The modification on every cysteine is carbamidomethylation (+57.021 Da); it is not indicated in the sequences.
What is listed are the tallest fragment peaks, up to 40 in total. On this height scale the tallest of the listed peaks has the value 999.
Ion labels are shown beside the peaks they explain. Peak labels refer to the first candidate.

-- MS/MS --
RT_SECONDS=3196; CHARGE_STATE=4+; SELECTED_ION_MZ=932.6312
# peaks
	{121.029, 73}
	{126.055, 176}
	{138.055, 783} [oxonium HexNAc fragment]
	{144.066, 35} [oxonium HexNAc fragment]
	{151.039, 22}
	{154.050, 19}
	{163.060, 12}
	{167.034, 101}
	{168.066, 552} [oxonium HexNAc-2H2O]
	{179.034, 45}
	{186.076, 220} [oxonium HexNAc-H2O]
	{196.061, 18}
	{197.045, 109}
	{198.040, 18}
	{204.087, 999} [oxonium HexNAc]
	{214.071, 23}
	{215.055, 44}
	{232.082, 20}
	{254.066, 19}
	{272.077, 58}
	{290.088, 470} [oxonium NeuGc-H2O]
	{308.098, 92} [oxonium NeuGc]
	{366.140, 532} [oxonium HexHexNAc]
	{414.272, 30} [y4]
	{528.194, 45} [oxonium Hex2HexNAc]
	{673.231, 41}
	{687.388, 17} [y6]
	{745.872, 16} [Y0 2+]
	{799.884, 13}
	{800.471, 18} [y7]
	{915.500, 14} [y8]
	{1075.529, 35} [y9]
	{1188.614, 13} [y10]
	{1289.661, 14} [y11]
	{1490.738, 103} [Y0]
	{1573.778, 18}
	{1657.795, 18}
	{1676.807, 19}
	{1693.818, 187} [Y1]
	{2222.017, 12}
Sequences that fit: {"N(+2236.76)STLCDLCIGPLK": "very likely, 90%"}
Formula: C146H243N23O84S2; Theoretical neutral mass: 3726.4892 Da; Error: +1.8 ppm; Matched intensity: 83%

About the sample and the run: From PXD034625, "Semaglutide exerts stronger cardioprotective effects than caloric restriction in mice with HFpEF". The sample is from Mus musculus. Cleavage enzyme: trypsin. The method of fragmentation was HCD.